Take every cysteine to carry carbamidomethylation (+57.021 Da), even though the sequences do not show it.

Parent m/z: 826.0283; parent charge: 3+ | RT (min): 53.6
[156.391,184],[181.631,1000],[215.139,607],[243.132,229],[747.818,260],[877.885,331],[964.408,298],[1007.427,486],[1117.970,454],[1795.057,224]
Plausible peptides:
1) ELGYSGDFIYDHAEGCEISWK	60%
Observed mass: 2475.063 Da
What each peak is:
a_2: 215.139
b_2: 243.132
y_12++: 747.818
y_14++: 877.885
y_17++: 1007.427

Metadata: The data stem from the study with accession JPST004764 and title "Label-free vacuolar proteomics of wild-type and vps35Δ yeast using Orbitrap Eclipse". Biological source: Saccharomyces cerevisiae. Vacuole isolation from stationary-phase cells; digestion with the Preomics iST kit; label-free DDA on an Orbitrap Eclipse with FAIMS (-45/-65 V); Proteome Discoverer search against UniProt yeast, 1% FDR. Sample details: strain: BY4741; material: isolated vacuoles; genotype: vps35 deletion; time: stationary phase. The proteins had been digested by trypsin. The spectra come from Orbitrap Eclipse, and fragmentation was by HCD.